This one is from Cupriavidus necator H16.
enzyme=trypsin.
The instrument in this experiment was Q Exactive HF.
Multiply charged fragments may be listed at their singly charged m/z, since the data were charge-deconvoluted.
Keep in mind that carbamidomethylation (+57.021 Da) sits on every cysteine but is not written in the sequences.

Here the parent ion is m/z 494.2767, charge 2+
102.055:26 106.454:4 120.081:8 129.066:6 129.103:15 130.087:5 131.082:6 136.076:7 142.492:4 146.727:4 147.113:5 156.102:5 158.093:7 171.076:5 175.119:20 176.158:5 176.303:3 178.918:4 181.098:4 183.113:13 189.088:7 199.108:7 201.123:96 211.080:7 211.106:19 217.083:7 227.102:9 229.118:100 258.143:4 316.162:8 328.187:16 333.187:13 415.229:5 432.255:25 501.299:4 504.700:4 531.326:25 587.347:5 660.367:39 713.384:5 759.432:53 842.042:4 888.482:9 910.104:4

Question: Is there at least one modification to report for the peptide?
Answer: Nope.

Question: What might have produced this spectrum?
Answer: VEVEVVGTR
Certainty: near certain

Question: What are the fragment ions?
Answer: 175.119: y1 +R; 333.187: y3 +GT; 432.255: y4 +V; 531.326: y5 +V; 660.367: y6 +E; 759.432: y7 +V; 888.482: y8 +E; 229.118: b2 +VE; 328.187: b3 +V; 158.093: y1-NH3; 316.162: y3-NH3; 415.229: y4-NH3; 211.106: b2-H2O; 201.123: a2; 258.143: VGT internal; 102.055: immonium E

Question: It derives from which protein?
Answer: OmpA family protein (H16_A0788, Q0KDI6), residues 206 to 214.